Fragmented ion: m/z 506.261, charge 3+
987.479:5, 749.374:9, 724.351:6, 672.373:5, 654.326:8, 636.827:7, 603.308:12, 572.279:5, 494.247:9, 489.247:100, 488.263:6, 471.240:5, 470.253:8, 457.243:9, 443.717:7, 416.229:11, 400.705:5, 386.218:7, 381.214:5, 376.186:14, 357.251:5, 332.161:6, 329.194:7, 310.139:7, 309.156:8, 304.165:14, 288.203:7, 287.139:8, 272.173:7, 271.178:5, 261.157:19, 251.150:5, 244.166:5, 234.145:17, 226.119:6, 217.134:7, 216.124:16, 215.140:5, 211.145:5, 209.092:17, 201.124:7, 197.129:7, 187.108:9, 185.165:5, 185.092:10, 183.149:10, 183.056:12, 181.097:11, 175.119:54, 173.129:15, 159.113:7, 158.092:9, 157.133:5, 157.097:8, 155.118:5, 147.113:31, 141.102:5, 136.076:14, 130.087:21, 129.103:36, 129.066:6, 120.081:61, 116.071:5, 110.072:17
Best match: FPSVVTHGESLQ(+0.98)SK
Chance of being right: 0.95
Next best: none
PTMs: deamidation on Q12; Calculated mass: 1515.7569 Da; Explained intensity: 31%; Cleavages seen: 7 of 13; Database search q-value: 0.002; Neutral mass: 1515.761 Da; Order not shown by the fragments: F1-P2, G8-Q12
What each peak is:
imm H	110.072
imm F	120.081
y1-H2O	129.103
y1-NH3	130.087
y1	147.113
a2	217.134
y2	234.145
a3	304.165
b3	332.161
y8^2+	443.717
y9^2+	494.247
y12^2+	636.827
y7	749.374
y9	987.479

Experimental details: Species listed for the study: Caenorhabditis elegans and Homo sapiens. Protease: trypsin. The instrument was Q Exactive HF, and the fragmentation method was HCD.